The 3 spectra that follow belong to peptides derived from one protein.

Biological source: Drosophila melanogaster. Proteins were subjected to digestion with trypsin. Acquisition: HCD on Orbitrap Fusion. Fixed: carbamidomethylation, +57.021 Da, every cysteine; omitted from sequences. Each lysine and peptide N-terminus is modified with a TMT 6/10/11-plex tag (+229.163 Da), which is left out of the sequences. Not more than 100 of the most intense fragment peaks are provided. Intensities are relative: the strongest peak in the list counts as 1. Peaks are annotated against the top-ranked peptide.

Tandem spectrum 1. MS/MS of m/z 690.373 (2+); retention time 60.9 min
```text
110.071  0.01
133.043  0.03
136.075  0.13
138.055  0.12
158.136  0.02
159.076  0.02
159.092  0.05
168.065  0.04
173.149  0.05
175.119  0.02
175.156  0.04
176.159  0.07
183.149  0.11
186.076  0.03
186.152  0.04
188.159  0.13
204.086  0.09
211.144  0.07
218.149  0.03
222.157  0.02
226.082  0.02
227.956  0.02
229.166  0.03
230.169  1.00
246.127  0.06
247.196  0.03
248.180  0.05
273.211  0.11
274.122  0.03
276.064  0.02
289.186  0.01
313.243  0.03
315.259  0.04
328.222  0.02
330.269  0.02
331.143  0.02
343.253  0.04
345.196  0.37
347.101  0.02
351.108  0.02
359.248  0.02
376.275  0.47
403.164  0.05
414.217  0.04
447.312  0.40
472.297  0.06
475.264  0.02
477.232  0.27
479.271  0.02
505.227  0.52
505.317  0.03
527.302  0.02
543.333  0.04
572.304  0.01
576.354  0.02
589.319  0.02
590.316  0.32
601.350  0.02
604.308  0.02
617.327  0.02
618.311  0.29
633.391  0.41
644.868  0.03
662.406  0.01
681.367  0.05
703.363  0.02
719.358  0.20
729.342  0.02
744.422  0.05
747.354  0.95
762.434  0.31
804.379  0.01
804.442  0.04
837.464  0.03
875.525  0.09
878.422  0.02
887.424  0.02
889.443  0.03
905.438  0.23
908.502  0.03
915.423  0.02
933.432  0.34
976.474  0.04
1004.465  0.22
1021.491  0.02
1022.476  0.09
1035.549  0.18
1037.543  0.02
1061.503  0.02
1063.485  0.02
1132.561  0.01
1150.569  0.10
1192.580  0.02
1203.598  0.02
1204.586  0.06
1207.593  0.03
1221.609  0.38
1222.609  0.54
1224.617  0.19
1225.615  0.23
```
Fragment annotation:
133.04 Imm-C(cam)
159.09 Imm-W
230.17 cleaved tag
246.13 internal-CI-CO
274.12 internal-CI
345.20 b1
359.25 y1-NH3
376.28 y1
403.16 internal-CIE
447.31 y2
477.23 a2
505.23 b2
590.32 a3
618.31 b3
633.39 y3
681.37 precursor-H2O 2+
719.36 a4
729.34 b4-H2O
744.42 y4-H2O
747.35 b4
762.43 y4
875.53 y5
905.44 a5
915.42 b5-H2O
933.43 b5
976.47 a6
1004.47 b6
1035.55 y6
Interpretation: DCIEWAK
Estimated probability: 0.99

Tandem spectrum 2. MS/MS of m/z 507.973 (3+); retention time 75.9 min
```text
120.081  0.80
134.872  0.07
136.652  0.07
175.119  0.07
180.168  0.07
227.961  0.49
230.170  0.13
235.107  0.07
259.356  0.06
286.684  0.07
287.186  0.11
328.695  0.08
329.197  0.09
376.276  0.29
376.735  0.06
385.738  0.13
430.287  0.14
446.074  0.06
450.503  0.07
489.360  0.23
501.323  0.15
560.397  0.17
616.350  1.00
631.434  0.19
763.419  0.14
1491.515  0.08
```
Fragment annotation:
120.08 Imm-F
230.17 cleaved tag
376.28 y1
430.29 b2
489.36 y2
501.32 b3
560.40 y3
616.35 b4
631.43 y4
763.42 b5
Interpretation: SLADFQAALK
Estimated probability: 0.99

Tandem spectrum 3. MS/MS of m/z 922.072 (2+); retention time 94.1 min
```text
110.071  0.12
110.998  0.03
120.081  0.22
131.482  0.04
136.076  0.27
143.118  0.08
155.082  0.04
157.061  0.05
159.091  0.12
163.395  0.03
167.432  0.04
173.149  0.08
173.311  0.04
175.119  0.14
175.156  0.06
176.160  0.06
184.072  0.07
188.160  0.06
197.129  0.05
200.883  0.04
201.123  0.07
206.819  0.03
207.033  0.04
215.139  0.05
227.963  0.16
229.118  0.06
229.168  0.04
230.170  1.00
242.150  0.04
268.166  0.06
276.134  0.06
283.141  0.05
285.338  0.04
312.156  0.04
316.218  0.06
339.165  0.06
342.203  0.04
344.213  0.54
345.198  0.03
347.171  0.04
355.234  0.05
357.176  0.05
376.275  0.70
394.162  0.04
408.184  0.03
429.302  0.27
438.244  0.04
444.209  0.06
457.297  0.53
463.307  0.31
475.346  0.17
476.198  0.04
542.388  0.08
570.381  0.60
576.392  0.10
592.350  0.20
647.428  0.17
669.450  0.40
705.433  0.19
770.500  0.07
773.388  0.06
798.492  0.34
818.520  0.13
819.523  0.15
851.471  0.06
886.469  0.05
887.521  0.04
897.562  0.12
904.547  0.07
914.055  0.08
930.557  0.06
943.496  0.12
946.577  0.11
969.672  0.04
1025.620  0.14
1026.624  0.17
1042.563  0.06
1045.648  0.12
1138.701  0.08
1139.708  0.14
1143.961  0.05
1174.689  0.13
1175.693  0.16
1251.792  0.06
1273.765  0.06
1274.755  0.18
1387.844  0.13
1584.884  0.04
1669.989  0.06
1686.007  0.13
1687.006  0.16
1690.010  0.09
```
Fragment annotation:
201.12 internal-VE-CO
229.12 internal-VE
230.17 cleaved tag
242.15 internal-QL
316.22 a1
339.17 internal-EVQ-H2O
342.20 internal-LVE
344.21 b1
355.23 internal-QLL
357.18 internal-EVQ
376.28 y1
429.30 a2
457.30 b2
463.31 y2
542.39 a3
570.38 b3
592.35 y3
669.45 b4
705.43 y4
770.50 a5
798.49 b5
818.52 y5
897.56 b6
946.58 y6
1025.62 b7
1026.62 b7 isotope
1045.65 y7
1138.70 b8
1174.69 y8
1175.69 y8 isotope
1251.79 b9
1273.77 y9
Interpretation: NLLVEVQLLESK
Estimated probability: 0.99

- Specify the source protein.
  26S proteasome non-ATPase regulatory subunit 11 (Rpn6, Q7KLV9).

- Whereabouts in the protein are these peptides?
  DCIEWAK (112-118), NLLVEVQLLESK (164-175), SLADFQAALK (298-307).

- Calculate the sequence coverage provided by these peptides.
  Residues covered: 29; residues in the protein: 422; coverage: 7%.